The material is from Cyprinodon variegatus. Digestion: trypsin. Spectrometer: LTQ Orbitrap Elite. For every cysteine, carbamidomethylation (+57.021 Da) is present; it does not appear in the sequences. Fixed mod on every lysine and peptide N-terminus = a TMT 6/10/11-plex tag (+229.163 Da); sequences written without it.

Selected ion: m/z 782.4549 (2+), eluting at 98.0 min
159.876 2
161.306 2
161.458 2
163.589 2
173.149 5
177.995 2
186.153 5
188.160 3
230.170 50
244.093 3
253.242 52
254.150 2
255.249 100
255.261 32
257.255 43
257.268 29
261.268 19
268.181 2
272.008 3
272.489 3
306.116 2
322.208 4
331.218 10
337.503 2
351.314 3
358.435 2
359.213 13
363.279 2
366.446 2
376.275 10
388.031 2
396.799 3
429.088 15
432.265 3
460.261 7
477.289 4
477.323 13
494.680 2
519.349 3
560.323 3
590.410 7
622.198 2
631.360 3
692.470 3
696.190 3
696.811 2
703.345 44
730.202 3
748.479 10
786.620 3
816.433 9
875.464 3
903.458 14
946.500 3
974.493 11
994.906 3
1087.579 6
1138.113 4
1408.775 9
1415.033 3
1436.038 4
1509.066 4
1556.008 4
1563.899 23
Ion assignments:
* 230.170 = tag ion
* 703.345 = b4+
* 1563.899 = prec+
* 903.458 = b6+
* 359.213 = b1+
* 477.323 = y2+
* 974.493 = b7+
* 376.275 = y1+
* 331.218 = a1+
* 748.479 = y5+
* 816.433 = b5+
* 590.410 = y3+
* 460.261 = b2+
* 1087.579 = b8+
* 560.323 = a3+
* 946.500 = a7+
* 432.265 = a2+
* 875.464 = a6+
Matches:
1. ETQDISALTK	0.99
Modified residues: only the fixed ones; Formula: C62[13C]8H120N14[15N]2O23; Calculated monoisotopic mass: 1562.8921 Da; Explained intensity: 37%; Backbone bonds with an ion: 8 of 9; From protein: RNA-binding protein PNO1 (A0A3Q2CRQ0); Neutral mass: 1562.895 Da